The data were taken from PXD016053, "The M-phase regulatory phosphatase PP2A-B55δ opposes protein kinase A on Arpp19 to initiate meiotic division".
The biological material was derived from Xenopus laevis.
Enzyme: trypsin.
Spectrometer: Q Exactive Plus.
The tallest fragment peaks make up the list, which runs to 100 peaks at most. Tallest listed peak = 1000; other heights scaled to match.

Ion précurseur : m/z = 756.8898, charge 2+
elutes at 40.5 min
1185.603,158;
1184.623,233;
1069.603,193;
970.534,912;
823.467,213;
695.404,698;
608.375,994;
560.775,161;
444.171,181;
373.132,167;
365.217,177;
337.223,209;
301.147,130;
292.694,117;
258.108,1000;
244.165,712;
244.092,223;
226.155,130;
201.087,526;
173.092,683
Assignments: y2 at 244.165 | y6 at 608.375 | y7 at 695.404 | y8 at 823.467 | y9 at 970.534 | y10 at 1069.603 | y11 at 1184.623 | b2 at 201.087 | b3 at 258.108 | b5 at 444.171 | y2-H2O at 226.155 | a2 at 173.092 | internal GAD at 244.092 | internal PGPI at 365.217 | internal EGAD at 373.132
ID: AEGADVFQSPGPIPK (secure, 99%)
Calculated mass: 1511.7620 Da; Precursor mass error: +2.0 ppm; Cleavages seen: 9 of 14; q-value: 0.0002; Residues whose order the peaks leave open: A1-E2, P10-I13, P14-K15